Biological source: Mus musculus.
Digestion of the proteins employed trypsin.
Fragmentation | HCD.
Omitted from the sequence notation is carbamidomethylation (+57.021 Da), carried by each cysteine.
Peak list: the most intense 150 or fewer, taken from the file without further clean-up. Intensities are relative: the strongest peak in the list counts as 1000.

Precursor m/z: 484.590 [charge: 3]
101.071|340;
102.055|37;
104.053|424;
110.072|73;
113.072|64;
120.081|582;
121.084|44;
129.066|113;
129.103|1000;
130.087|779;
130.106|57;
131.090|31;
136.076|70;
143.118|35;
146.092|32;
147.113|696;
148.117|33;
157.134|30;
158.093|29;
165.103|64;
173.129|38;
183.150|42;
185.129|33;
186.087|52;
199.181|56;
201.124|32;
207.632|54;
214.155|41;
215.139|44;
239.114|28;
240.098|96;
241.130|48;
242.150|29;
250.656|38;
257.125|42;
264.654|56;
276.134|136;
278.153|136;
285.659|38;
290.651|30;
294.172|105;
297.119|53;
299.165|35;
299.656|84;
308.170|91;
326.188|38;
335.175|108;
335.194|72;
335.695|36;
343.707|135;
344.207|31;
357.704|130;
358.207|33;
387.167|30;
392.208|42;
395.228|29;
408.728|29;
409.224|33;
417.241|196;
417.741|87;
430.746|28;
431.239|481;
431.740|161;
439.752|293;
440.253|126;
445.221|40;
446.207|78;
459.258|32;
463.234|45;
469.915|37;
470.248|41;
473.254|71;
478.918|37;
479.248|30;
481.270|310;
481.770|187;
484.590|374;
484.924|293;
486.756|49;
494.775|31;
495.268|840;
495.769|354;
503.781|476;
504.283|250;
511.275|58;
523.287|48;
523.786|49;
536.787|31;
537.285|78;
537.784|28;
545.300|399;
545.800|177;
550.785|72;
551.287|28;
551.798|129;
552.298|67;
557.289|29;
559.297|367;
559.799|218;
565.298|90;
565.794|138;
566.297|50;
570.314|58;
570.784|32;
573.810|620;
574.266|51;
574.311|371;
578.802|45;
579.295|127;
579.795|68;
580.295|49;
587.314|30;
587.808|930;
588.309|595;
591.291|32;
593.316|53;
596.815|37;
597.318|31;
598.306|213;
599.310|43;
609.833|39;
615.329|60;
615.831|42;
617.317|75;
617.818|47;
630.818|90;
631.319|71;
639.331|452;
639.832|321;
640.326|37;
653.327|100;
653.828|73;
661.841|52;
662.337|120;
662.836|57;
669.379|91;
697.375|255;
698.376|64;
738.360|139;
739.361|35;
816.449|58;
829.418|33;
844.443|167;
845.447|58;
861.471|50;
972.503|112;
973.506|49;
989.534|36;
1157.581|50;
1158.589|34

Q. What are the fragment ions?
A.
147.11: y(1)
278.15: y(2)
335.18: y(3)
463.23: y(4)
591.29: y(5)
738.36: y(6)
207.63: b(3) 2+
264.65: b(4) 2+
615.33: b(5)
308.17: b(5) 2+
357.70: b(6) 2+
861.47: b(7)
431.24: b(7) 2+
989.53: b(8)
495.27: b(8) 2+
559.30: b(9) 2+
587.81: b(10) 2+
653.33: b(11) 2+
129.10: y(1)-H2O
130.09: y(1)-NH3
445.22: y(4)-H2O
446.21: y(4)-NH3
574.27: y(5)-NH3
241.13: b(2)-NH3
511.28: b(4)-NH3
598.31: b(5)-NH3
299.17: b(5)-H2O 2+
299.66: b(5)-NH3 2+
697.38: b(6)-NH3
844.44: b(7)-NH3
972.50: b(8)-NH3
486.76: b(8)-NH3 2+
550.79: b(9)-NH3 2+
1157.58: b(10)-NH3
578.80: b(10)-H2O 2+
579.30: b(10)-NH3 2+
478.92: precursor-NH3 3+
484.59: precursor 3+
158.09: internal QG-CO
186.09: internal QG
257.13: internal QQ
276.13: internal FQ
101.07: immonium Q
104.05: immonium M
120.08: immonium F
121.08: immonium F isotope
130.11: y(1)-H2O isotope
131.09: y(1)-NH3 isotope
148.12: y(1) isotope
358.21: b(6) 2+ isotope
431.74: b(7) 2+ isotope
479.25: precursor-NH3 3+ isotope
484.92: precursor 3+ isotope
495.77: b(8) 2+ isotope
551.29: b(9)-NH3 2+ isotope
559.80: b(9) 2+ isotope
579.80: b(10)-NH3 2+ isotope
580.30: b(10)-NH3 2+ 2nd isotope
588.31: b(10) 2+ isotope
599.31: b(5)-NH3 isotope
653.83: b(11) 2+ isotope
698.38: b(6)-NH3 isotope
739.36: y(6) isotope
845.45: b(7)-NH3 isotope
973.51: b(8)-NH3 isotope
1158.59: b(10)-NH3 isotope

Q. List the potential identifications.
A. TRRNSVFQQGMK - 0.99